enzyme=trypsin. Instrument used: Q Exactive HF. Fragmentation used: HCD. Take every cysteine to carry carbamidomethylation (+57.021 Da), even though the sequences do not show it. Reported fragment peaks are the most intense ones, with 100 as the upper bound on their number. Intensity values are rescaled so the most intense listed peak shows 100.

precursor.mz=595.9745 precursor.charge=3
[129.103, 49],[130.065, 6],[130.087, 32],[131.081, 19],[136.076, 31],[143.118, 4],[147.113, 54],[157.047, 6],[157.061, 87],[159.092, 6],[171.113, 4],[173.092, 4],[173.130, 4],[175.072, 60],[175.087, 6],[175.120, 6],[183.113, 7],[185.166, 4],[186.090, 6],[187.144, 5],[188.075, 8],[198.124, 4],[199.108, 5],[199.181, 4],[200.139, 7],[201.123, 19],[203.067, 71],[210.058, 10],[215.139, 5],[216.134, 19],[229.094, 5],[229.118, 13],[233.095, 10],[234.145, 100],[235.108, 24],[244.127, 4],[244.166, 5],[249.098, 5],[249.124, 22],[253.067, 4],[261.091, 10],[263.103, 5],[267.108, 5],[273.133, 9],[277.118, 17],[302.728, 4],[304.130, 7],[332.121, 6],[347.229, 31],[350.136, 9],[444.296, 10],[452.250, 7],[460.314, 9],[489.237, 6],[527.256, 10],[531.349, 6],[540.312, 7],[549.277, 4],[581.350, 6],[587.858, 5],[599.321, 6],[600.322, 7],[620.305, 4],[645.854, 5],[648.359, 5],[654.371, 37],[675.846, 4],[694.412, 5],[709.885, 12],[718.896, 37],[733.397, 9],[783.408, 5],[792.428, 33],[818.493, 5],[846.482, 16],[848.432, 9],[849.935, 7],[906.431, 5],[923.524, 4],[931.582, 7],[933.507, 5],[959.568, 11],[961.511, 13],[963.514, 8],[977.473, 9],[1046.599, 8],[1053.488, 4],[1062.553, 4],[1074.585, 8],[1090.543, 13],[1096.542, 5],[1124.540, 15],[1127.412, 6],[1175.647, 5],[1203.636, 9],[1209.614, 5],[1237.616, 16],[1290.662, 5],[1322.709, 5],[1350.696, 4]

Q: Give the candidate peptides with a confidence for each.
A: SDFEDIRTQYALLSK, probability 0.99

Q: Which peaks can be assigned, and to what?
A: y1 = 147.113, y2 = 234.145, y3 = 347.229, y4 = 460.314, y5 = 531.349, y6 = 694.412, y8 = 923.524, y9(2+) = 540.312, y11(2+) = 654.371, y12(2+) = 718.896, y13(2+) = 792.428, y14(2+) = 849.935, b2 = 203.067, b3 = 350.136, y1-H2O = 129.103, y1-NH3 = 130.087, y2-H2O = 216.134, y10-H2O(2+) = 587.858, y11-NH3(2+) = 645.854, y12-H2O(2+) = 709.885, b3-H2O = 332.121, a2 = 175.072, LS-CO internal = 173.130, LS-H2O internal = 183.113, LS internal = 201.123, DI internal = 229.118, YA internal = 235.108, FE-CO internal = 249.124, DF internal = 263.103, FE internal = 277.118, RTQY internal = 549.277, imm(Y) = 136.076

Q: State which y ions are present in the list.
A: y1, y2, y3, y4, y5, y6, y8, y9, y11, y12, y13 and y14.

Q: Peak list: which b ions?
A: b2 and b3.